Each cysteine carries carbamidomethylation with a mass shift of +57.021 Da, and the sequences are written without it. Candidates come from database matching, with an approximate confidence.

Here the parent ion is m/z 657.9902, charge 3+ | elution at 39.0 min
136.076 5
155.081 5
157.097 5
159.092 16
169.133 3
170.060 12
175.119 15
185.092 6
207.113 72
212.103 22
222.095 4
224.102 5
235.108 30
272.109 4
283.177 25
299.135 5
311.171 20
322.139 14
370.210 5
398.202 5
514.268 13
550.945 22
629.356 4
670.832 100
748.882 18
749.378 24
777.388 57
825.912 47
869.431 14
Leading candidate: SFSPGGVPTDEVAAYYRR - high
Elemental formula: C88H130N24O28
Calculated mass: 1970.9486 Da
Cleavages seen: 7 of 17
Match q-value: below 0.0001
Protein: Old yellow enzyme (OYE)-family NADH:flavin oxidoreductase (CCNA_02213, A0A0H3C8H7)
Position in protein: 29-46
Order taken from the database: S1-F2, G6-V7, P8-D10, E11-R17
Labelled peaks: Imm-Y (136.076) | internal-PG (155.081) | internal-GV (157.097) | y1 (175.119) | internal-SP (185.092) | a2 (207.113) | internal-PGG (212.103) | b2 (235.108) | internal-SPGG (299.135) | internal-PGGV (311.171) | b3 (322.139) | y8²⁺ (514.268) | y15³⁺ (550.945) | y11²⁺ (670.832) | y13²⁺ (748.882) | y13²⁺ iso1 (749.378) | y14²⁺ (777.388) | y15²⁺ (825.912) | y16²⁺ (869.431)

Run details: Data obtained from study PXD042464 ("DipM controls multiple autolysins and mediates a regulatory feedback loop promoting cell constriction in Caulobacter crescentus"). This sample is of Caulobacter vibrioides origin. Sample details: strain: NA1000 derivative; material: cells; extract: anti-FLAG co-immunoprecipitation after formaldehyde crosslinking. The enzyme used for digestion was trypsin. MS2 spectra: HCD, acquired on Q Exactive Plus.